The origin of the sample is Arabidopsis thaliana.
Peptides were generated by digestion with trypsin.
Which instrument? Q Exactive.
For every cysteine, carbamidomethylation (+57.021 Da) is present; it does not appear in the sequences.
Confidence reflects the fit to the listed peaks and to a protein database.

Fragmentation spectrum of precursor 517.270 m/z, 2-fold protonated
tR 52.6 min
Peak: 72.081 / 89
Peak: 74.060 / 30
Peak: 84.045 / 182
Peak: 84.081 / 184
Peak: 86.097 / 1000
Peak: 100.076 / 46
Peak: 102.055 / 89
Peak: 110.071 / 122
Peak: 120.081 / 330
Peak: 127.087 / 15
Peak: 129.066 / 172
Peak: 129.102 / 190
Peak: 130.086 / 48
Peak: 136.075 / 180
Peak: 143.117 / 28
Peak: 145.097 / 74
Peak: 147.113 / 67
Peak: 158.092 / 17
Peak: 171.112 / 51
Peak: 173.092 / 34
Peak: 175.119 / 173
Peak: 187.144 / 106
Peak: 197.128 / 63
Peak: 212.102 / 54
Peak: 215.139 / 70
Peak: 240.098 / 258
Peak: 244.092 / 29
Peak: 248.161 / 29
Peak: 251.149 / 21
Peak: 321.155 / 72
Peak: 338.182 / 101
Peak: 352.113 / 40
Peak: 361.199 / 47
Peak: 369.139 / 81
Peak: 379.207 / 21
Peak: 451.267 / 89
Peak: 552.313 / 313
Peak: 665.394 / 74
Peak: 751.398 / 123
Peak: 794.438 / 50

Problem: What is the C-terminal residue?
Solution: Arginine, i.e. R.

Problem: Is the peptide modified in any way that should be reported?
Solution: Reportable modification: yes; cyclisation to pyroglutamate on the N-terminus.

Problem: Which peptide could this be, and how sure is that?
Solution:
1) [-17.0265]-QQEITLYR (confidence 99%)

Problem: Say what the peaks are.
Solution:
175.119  y1 +R
338.182  y2 +Y
451.267  y3 +L
552.313  y4 +T
665.394  y5 +I
794.438  y6 +E
240.098  b2 +[-17.0265]-QQ
369.139  b3 +E
158.092  y1-NH3
321.155  y2-NH3
352.113  b3-NH3
84.045  a1
212.102  a2
187.144  internal IT-CO
197.128  internal IT-H2O
215.139  internal IT
74.060  imm. T
86.097  imm. L/I
102.055  imm. E
136.075  imm. Y

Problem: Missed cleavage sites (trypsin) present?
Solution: Missed cleavages: none.

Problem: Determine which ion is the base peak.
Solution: The ion observed at m/z 86.097 is imm. L/I. It represents the immonium ion of leucine or isoleucine.

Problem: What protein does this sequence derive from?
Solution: Vacuolar protein sorting-associated protein 26B (VPS26B, Q9T091), residues 289 to 296; it is shared, with other genes numbering 3.